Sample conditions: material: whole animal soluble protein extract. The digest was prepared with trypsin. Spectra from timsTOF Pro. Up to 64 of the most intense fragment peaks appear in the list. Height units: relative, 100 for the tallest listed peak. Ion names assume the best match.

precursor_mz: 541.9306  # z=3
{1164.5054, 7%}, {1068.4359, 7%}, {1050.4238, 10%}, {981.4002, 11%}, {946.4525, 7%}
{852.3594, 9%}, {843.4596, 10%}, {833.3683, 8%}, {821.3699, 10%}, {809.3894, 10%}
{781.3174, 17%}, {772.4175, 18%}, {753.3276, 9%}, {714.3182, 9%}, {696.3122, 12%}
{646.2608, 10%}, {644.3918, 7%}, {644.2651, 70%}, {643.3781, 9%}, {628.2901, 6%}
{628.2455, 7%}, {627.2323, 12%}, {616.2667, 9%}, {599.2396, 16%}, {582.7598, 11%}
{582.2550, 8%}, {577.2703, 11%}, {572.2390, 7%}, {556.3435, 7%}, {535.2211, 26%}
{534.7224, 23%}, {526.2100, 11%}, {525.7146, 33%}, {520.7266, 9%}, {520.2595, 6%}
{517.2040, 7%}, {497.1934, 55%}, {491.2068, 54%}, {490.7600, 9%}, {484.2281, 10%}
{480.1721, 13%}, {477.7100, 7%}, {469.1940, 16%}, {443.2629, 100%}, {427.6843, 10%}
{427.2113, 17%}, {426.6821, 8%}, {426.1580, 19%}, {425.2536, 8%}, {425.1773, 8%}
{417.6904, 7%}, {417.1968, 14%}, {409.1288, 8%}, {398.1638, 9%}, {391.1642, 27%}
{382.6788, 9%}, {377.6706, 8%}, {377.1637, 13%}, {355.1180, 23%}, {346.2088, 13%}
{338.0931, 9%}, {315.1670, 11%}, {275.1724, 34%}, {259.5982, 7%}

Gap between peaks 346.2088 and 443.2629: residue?
gap=97.0541; residue=proline (P); residue mass=97.0528

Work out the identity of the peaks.
- y5, 443.2629
- b6, 644.2651
- b5, 497.1934
- b9 2+, 491.2068
- y3, 275.1724
- b10-H2O 2+, 525.7146
- b7 2+, 391.1642
- b10 2+ M+1, 535.2211
- b10 2+, 534.7224
- b3, 355.1180
- b4, 426.1580
- y8, 772.4175
- int. HAAF, 427.2113
- b7, 781.3174
- y4, 346.2088
- b9, 981.4002
- b11-H2O 2+ M+1, 582.7598
- b10-H2O, 1050.4238
- y9, 843.4596
- b8, 852.3594
- a4, 398.1638
- a6, 616.2667
- y7, 643.3781
- y10 2+, 490.7600
- a7, 753.3276
- int. HAES, 425.1773
- b8 2+, 426.6821
- b11-H2O 2+, 582.2550
- b10, 1068.4359
- y6, 556.3435

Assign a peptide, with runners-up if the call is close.
C(cam)GHAAFHAESIPAAGK
Estimated probability: 0.99
Runners-up: -

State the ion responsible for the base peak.
m/z: 443.2629 | Ion: y5 | Description: the last 5 residues (PAAGK), charge 1+

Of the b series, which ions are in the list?
b3, b4, b5, b6, b7, b8, b9 and b10.

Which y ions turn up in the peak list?
y3, y4, y5, y6, y7, y8, y9 and y10.